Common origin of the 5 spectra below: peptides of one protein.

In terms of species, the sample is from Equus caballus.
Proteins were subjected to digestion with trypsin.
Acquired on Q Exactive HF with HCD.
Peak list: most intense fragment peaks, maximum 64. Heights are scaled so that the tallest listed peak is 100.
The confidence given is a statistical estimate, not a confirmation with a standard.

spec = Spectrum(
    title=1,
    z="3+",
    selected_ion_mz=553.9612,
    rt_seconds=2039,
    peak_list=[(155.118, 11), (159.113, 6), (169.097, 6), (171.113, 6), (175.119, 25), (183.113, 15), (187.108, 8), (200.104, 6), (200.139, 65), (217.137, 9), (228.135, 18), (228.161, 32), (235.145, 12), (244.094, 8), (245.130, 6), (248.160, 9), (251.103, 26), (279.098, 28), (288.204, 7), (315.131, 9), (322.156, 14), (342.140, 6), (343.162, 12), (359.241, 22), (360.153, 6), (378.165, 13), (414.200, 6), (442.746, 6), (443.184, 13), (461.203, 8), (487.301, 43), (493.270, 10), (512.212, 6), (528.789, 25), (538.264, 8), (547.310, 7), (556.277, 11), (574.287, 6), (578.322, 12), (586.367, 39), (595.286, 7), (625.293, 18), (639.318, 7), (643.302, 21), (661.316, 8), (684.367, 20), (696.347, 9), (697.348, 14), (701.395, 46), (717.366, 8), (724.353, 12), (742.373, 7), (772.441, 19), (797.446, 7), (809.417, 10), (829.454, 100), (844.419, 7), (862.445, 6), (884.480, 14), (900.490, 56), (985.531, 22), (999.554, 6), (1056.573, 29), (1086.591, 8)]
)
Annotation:
y1	175.119
y2	288.204
y3	359.241
y4	487.301
y5	586.367
y6	701.395
y8	829.454
y9	900.490
y10	999.554
y11	1086.591
b5	360.153
b6	461.203
b7	574.287
b8	661.316
y6-NH3	684.367
b5-H2O	342.140
b7-H2O	556.277
b8-H2O	643.302
b9-H2O	742.373
internal-SV-CO	159.113
internal-SV-H2O	169.097
internal-VA	171.113
internal-SV	187.108
internal-QA	200.104
internal-GAD	244.094
internal-AGAD	315.131
internal-ADVQ	414.200
Interpretation: SGSGATLSVAGADVQALR, 99%
Likely co-fragmented peptide: NLDYVATSIHEAVTK/3 at m/z 554.29, with b2 228.135, y2 248.160, b3 343.162, y5 547.310, y8 884.480, y9 985.531, y10 1056.573

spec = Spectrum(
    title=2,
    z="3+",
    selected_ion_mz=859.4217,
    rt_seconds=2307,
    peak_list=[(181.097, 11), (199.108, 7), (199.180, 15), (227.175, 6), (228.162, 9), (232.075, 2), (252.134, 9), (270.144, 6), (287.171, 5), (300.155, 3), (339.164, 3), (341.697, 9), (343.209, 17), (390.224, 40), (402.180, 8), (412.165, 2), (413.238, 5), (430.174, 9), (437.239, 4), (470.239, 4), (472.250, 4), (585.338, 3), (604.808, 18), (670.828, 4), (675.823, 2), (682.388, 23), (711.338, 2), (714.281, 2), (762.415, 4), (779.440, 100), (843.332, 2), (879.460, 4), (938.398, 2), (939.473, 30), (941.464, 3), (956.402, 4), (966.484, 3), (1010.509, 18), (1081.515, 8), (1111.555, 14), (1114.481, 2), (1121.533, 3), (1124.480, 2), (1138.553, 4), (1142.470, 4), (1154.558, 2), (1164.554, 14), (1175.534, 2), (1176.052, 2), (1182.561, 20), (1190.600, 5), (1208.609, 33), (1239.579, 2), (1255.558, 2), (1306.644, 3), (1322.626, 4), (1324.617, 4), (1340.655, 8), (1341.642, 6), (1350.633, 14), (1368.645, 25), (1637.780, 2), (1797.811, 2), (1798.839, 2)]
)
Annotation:
y3	343.209
y4	472.250
y5	585.338
y6	682.388
y6^2	341.697
y7	779.440
y7^2	390.224
y8	939.473
y8^2	470.239
y9	1010.509
y10	1111.555
y11	1208.609
y11^2	604.808
y21^2	1175.534
b2	227.175
b4	413.238
b8	879.460
b9	966.484
b10	1081.515
b11	1182.561
b12	1368.645
b15	1637.780
b16	1797.811
y7-NH3	762.415
y11-H2O	1190.600
b11-H2O	1164.554
b12-H2O	1350.633
b12-H2O^2	675.823
a2	199.180
a12	1340.655
internal-PT-H2O	181.097
internal-PT	199.108
internal-AC[+57.0215]	232.075
internal-PTA-H2O	252.134
internal-PTA	270.144
internal-IDA	300.155
internal-PTAC[+57.0215]	430.174
internal-PPLE	437.239
Interpretation: LIDALESHSDTWPTAC[+57.0215]PPLEPAR, 99%

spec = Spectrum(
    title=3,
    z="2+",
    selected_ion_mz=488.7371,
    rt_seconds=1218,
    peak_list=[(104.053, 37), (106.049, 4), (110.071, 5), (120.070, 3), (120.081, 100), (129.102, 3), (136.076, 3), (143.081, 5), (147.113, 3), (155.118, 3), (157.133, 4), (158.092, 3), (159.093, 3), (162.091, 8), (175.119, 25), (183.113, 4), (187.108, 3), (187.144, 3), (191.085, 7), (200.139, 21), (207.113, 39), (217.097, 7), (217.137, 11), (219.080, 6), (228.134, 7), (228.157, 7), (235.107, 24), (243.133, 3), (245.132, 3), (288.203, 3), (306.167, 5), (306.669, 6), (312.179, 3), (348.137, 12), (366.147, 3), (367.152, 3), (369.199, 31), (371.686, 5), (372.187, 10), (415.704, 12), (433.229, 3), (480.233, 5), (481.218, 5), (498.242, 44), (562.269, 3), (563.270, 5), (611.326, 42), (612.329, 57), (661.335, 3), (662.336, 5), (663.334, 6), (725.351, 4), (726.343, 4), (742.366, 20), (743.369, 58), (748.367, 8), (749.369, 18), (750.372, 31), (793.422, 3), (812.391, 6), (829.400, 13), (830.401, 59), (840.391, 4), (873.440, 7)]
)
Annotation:
y1	175.119
y2	312.179
y3	369.199
y4	498.242
y5	611.326
y5^2	306.167
y6	742.366
y6^2	371.686
y7	829.400
b2	235.107
b3	366.147
y1-NH3	158.092
y4-H2O	480.233
y4-NH3	481.218
b2-H2O	217.097
b3-H2O	348.137
a2	207.113
internal-SM-CO	191.085
internal-ML-CO	217.137
internal-SM	219.080
internal-LE	243.133
internal-ML	245.132
imm M	104.053
imm H	110.071
imm F	120.081
Interpretation: FSMLEGHR, 99%

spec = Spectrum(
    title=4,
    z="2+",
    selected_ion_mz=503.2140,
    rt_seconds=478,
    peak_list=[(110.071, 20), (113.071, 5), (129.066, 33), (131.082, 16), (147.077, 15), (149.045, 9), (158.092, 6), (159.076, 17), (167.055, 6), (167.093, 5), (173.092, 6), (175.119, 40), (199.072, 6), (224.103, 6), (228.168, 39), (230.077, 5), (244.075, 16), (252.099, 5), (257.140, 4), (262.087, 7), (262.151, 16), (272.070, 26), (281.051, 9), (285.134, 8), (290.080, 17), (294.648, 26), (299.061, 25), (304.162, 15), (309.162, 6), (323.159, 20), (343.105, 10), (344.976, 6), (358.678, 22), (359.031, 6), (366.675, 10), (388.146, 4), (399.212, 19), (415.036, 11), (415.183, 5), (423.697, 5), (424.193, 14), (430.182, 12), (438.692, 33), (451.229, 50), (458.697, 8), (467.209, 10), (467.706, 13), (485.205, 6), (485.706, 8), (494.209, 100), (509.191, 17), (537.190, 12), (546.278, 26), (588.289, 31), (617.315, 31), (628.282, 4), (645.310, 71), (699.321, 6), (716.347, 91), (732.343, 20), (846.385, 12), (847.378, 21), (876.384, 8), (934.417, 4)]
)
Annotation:
y1	175.119
y2	304.162
y3	451.229
y4	588.289
y4^2	294.648
y5	645.310
y5^2	323.159
y6	716.347
y6^2	358.678
y7	876.384
y7^2	438.692
b2	290.080
y1-NH3	158.092
y5-NH3	628.282
y6-NH3	699.321
y7-NH3^2	430.182
b2-H2O	272.070
b3-H2O	343.105
b5-H2O	537.190
a2	262.087
precursor-H2O^2	494.209
internal-AG	129.066
internal-HF-CO	257.140
internal-HF	285.134
imm H	110.071
Interpretation: EC[+57.0215]AGHFER, 99%
Likely co-fragmented peptide: ASNDAFHSR/2 at m/z 502.73, with b2 159.076, y2 262.151, b4 388.146, y3 399.212, y4 546.278, y5 617.315, y6 732.343, y7 846.385

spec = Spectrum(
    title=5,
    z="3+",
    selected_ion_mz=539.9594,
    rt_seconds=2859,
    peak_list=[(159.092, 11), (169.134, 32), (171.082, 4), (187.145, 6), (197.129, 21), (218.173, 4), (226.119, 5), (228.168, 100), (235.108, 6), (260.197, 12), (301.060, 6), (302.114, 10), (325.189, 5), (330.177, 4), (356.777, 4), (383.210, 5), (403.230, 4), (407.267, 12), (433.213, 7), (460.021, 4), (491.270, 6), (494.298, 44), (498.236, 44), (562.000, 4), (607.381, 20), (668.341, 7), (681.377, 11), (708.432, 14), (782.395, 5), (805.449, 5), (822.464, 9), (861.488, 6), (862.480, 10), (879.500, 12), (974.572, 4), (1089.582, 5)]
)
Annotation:
y2	260.197
y3	407.267
y4	494.298
y5	607.381
y6	708.432
y7	822.464
y8	879.500
b3	226.119
b4	325.189
y7-NH3	805.449
y7-NH3^2	403.230
y8-H2O	861.488
y8-NH3	862.480
y9-H2O	974.572
y10-H2O	1089.582
internal-PVW	383.210
internal-PVWD	498.236
internal-PVWDLG	668.341
imm W	159.092
Interpretation: GAPVWDLGNTLSFLK, 99%

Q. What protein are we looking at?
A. Sulfhydryl oxidase (QSOX1, A0A9L0S1K0).

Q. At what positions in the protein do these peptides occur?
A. SGSGATLSVAGADVQALR (138-155), LIDALESHSDTWPTACPPLEPAR (158-180), FSMLEGHR (327-334), ECAGHFER (459-466), GAPVWDLGNTLSFLK (526-540).

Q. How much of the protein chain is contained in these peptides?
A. 72 of 761 amino acid residues (9%).